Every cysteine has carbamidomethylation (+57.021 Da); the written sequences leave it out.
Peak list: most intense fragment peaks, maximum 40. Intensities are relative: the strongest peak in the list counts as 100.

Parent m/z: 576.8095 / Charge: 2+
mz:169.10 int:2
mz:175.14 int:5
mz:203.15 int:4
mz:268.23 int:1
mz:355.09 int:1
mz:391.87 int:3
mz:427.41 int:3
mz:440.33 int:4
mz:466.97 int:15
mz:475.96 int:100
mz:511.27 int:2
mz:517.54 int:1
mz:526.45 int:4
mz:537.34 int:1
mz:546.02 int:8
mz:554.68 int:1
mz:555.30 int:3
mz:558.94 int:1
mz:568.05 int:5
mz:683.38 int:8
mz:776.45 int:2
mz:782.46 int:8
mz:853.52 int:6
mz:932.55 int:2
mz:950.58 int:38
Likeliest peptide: TTPAVQDHKR
How sure: 99%
Runners-up: none
Chemical formula: C48H81N17O16 | Error: -0.2 ppm | Bond coverage: 7 of 9 | Precursor neutral mass: 1151.604 Da | Order not fixed by the main ion series: H8-R10
Fragment assignments:
475.96,y8++
950.58,y8
466.97,y8-H2O++
683.38,y5
782.46,y6
853.52,y7
568.05,precursor-H2O++
526.45,y9++
440.33,y3
203.15,b2
555.30,y4
427.41,y7++
391.87,y6++
932.55,y8-H2O
537.34,y4-H2O

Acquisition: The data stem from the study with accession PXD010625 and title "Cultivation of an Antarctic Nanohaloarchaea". The sample: run type: fraction series; organism: Candidatus Nanohaloarchaeum antarcticus with Halorubrum lacusprofundi (enrichment co-culture); material: cells (whole cell protein extract); extract: SDS-PAGE gel slice, in-gel trypsin digest; fraction: gel slice 52-95 kDa. Protein cleavage by trypsin. Data were collected on Orbitrap Fusion Lumos. MS2 resolution: low (0.5 m/z tolerance).